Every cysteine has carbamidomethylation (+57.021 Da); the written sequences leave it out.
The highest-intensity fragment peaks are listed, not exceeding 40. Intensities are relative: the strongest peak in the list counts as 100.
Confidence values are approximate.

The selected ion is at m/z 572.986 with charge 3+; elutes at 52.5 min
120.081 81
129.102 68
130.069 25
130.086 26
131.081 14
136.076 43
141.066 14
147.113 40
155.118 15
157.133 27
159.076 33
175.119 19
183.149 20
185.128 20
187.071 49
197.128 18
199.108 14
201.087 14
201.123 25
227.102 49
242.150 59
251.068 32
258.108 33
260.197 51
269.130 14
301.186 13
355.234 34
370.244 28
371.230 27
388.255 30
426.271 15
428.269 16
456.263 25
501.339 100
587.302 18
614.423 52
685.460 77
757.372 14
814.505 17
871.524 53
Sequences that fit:
1) (+26.02)-MKGIMTSAGEAILQIK | leaning
Assigned peaks: 129.10 (y1-H2O), 130.07 (a1), 130.09 (y1-NH3), 131.08 (SA-CO internal), 141.07 (SA-H2O internal), 147.11 (y1), 157.13 (AI-CO internal), 159.08 (SA internal), 185.13 (AI internal), 187.07 (GE internal), 201.09 (EA internal), 242.15 (LQ internal), 258.11 (AGE internal), 260.20 (y2), 269.13 (b2-NH3), 355.23 (ILQ internal), 370.24 (y3-H2O), 371.23 (y3-NH3), 388.26 (y3), 426.27 (AILQ internal), 428.27 (a4), 456.26 (b4), 501.34 (y4), 587.30 (b5), 614.42 (y5), 685.46 (y6), 757.37 (b7-H2O), 814.51 (y7), 871.52 (y8)

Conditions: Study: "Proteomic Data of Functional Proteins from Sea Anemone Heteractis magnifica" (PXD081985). Conditions of this sample: organism: Heteractis magnifica; material: tentacle tissue. Digestion enzyme: trypsin. The instrument in this experiment was Q Exactive; ions were fragmented by HCD.